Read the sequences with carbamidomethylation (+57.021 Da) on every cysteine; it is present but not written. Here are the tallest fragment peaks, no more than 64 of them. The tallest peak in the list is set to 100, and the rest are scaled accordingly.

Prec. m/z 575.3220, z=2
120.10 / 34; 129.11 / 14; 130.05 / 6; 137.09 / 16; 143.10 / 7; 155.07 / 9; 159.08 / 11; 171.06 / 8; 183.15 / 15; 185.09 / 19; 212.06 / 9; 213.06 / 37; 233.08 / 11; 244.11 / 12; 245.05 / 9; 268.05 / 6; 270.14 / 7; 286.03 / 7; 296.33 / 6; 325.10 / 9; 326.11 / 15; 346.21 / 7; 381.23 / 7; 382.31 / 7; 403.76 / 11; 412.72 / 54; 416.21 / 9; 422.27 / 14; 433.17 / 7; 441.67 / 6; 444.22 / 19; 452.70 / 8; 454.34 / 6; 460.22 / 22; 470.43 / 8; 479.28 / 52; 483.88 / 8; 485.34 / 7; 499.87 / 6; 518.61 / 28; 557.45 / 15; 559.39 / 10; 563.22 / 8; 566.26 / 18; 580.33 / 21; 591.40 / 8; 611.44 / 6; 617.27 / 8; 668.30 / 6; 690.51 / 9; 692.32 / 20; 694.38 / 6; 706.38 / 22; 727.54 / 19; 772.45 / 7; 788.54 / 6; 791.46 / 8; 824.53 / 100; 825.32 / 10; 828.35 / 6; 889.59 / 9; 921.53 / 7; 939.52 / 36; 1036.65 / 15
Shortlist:
#1 LPDPFTPNLK[Label:13C(6)15N(2)] - 0.99
Precursor error: -2.3 ppm
Explained intensity: 45%
Bond coverage: 8 of 9
From protein: CCR4-NOT transcription complex subunit 1 (CNOT1, A5YKK6)
Residues: 2142-2151
Precursor neutral mass: 1148.629 Da
Residues whose order the peaks leave open: N8-L9
Peak labels:
| m/z | ion |
|---|---|
| 155.07 | y1 +K[Label:13C(6)15N(2)] |
| 382.31 | y3 +NL |
| 479.28 | y4 +P |
| 580.33 | y5 +T |
| 727.54 | y6 +F |
| 824.53 | y7 +P |
| 412.72 | y7++ |
| 939.52 | y8 +D |
| 470.43 | y8++ |
| 1036.65 | y9 +P |
| 326.11 | b3 +LPD |
| 137.09 | y1-H2O |
| 921.53 | y8-H2O |
| 183.15 | a2 |
| 566.26 | precursor-H2O++ |
| 120.10 | immonium F |

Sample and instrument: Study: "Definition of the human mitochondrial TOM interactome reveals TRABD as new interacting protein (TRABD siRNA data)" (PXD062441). Sample species: Homo sapiens. Conditions of this sample: strain: HEK293 Flp-In T-REx; material: whole cell lysate; medium: SILAC DMEM high glucose with 10% dialyzed FBS; time: 72 h after siRNA transfection; silac mix: TRABD siRNA versus non-targeting siRNA. Enzyme used for proteolysis: trypsin. Instrument: Orbitrap Ascend; fragmentation: HCD. The fragment scans are low resolution (about ±0.5 m/z).